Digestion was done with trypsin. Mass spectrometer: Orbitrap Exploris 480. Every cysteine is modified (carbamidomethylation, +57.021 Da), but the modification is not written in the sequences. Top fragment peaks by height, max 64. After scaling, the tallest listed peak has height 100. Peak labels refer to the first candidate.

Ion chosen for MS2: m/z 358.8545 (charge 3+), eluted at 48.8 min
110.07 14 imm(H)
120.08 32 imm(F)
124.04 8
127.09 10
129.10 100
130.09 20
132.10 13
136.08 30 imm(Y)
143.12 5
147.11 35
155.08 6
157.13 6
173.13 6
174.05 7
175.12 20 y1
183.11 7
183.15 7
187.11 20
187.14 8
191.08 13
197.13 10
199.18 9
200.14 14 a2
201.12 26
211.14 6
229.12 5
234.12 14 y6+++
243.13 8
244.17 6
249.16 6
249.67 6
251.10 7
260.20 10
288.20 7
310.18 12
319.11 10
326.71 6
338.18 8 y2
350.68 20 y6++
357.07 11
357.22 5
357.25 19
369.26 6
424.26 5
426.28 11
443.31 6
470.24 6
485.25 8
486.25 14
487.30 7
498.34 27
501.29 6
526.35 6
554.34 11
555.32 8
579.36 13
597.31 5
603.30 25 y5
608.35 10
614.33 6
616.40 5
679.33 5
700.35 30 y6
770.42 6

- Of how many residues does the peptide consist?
  9 residues in total.

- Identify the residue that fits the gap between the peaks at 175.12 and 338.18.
  Gap: 163.06 | Match: tyrosine (Y) | Residue mass: 163.06

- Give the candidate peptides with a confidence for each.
  INFPGAHYR (fairly confident, 95%)